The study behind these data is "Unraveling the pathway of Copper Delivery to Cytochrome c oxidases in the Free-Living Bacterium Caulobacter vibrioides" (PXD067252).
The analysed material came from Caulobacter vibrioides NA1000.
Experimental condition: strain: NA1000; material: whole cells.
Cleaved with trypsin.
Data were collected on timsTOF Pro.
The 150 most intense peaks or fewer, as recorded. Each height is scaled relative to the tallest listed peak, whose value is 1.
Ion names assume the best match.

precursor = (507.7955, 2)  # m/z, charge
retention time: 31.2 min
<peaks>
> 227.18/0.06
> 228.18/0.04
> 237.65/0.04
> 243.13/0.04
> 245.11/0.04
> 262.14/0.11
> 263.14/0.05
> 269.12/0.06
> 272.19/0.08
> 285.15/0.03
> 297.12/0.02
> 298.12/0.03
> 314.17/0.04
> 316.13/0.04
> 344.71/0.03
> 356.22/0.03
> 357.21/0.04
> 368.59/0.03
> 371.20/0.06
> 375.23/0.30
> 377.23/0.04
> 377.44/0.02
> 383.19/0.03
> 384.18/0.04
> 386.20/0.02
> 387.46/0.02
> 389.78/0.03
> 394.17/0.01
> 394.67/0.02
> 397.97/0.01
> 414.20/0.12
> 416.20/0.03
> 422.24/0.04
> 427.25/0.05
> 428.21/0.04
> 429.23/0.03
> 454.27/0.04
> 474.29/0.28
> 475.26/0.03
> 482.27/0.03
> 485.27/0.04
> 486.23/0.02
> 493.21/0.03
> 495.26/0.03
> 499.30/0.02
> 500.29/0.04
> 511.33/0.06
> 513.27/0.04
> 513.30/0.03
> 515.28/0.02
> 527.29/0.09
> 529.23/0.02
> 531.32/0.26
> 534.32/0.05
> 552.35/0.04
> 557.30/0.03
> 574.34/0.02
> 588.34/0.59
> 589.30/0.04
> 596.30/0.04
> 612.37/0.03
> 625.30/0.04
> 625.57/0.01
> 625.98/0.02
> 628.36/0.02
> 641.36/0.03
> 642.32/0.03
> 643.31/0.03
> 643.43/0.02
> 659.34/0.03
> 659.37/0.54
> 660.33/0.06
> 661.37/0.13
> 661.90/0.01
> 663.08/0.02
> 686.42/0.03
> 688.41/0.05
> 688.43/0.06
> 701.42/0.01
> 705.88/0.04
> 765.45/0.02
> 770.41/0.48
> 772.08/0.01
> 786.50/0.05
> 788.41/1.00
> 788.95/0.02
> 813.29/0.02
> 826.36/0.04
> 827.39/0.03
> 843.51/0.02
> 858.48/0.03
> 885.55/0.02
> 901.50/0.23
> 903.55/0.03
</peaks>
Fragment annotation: 262.14 is y2 +DK, 375.23 is y3 +L, 474.29 is y4 +V, 531.32 is y5 +G, 588.34 is y6 +G, 659.37 is y7 +A, 788.41 is y8 +E, 901.50 is y9 +L, 227.18 is b2 +LL, 356.22 is b3 +E, 427.25 is b4 +A, 245.11 is y2-NH3, 357.21 is y3-H2O, 513.30 is y5-H2O, 641.36 is y7-H2O, 770.41 is y8-H2O, 386.20 is y8-NH3^2, 243.13 is int. LE, 285.15 is int. AGGV, 314.17 is int. LEA
Sequence: LLEAGGVLDK, 99%
Modified residues: none
Monoisotopic mass: 1013.5757 Da
Error: +0.7 ppm
Source protein: ATP-dependent DNA helicase (CCNA_00694, A0A0H3C6D8)
Taxon: Caulobacter vibrioides
Precursor neutral mass: 1013.576 Da